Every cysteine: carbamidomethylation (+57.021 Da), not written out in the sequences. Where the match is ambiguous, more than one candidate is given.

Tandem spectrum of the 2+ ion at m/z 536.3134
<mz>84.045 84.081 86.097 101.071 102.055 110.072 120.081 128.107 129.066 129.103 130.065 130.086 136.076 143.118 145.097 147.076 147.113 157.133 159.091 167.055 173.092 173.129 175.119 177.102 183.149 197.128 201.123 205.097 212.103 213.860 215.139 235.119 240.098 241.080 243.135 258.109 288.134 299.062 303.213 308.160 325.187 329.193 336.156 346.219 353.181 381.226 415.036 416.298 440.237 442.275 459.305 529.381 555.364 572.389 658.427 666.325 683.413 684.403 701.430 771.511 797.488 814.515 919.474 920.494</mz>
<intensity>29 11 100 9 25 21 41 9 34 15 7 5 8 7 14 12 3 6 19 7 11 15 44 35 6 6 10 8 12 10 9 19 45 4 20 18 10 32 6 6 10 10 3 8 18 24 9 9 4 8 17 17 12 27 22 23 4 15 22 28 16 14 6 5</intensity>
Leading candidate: EQLELLK(+43.01)R (confidence 0.90)
Theoretical neutral mass: 1070.6084 Da | Share of listed intensity explained: 42% | Bond coverage: 6 of 7 | Protein's organism: Dreissena polymorpha | Neutral mass: 1070.612 Da
Explained peaks: 175.119 -> y1+, 346.219 -> y2+, 459.305 -> y3+, 572.389 -> y4+, 701.430 -> y5+, 814.515 -> y6+, 258.109 -> b2+, 329.193 -> y2-NH3+, 442.275 -> y3-NH3+, 555.364 -> y4-NH3+, 684.403 -> y5-NH3+, 797.488 -> y6-NH3+, 240.098 -> b2-H2O+, 241.080 -> b2-NH3+, 353.181 -> b3-H2O+, 102.055 -> a1+, 84.045 -> E-H2O immonium, 86.097 -> L/I immonium, 101.071 -> Q immonium

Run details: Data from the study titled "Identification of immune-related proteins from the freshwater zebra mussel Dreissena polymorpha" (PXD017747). The sample was obtained from Dreissena polymorpha. The study looks for immune proteins of the zebra mussel Dreissena polymorpha by exposing pooled hemolymph ex vivo for 4 h to the protozoan Cryptosporidium parvum or to RNA poly I:C (a virus mimic), against unexposed controls. Hemocytes and plasma were analysed separately by label-free shotgun proteomics, with five replicates per condition and compartment. Proteins were cut into peptides with trypsin. Recorded on Q Exactive HF.